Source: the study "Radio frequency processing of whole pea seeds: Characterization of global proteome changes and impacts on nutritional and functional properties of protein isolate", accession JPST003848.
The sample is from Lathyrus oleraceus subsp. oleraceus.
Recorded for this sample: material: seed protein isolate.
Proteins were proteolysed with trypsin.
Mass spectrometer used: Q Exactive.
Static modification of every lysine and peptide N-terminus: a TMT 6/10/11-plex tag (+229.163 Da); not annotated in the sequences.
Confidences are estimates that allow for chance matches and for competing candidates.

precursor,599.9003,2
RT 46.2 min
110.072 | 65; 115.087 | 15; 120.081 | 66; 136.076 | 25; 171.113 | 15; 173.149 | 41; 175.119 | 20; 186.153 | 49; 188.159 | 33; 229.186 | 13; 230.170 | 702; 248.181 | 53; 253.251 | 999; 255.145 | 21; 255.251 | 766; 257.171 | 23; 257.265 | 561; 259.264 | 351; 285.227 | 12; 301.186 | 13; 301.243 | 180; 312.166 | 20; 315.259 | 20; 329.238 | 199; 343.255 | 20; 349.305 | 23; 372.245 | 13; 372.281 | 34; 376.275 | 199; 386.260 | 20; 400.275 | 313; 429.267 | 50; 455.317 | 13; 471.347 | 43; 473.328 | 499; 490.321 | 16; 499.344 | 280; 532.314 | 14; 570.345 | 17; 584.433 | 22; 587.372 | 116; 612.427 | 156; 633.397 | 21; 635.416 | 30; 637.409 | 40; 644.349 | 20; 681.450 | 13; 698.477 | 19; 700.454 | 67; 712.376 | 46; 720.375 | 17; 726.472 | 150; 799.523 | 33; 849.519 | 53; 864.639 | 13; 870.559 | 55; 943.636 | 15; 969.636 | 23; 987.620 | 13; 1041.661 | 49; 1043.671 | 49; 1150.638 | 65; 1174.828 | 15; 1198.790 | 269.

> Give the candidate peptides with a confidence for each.
VAVLNPK
Probability correct: 0.99

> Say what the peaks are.
230.17	cleaved tag
301.24	a1
329.24	b1
372.28	a2
376.28	y1
400.28	b2
455.32	y2-H2O
471.35	a3
473.33	y2
499.34	b3
570.35	y3-NH3
584.43	a4
587.37	y3
612.43	b4
698.48	a5
700.45	y4
726.47	b5
799.52	y5
870.56	y6
1198.79	p

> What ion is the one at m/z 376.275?
The peak at m/z 376.275 comes from y1, that is, the last residue (K), charge 1+.

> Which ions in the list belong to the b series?
b1, b2, b3, b4 and b5.

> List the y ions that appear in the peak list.
y1, y2, y3, y4, y5 and y6.

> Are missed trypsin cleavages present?
Count: 0.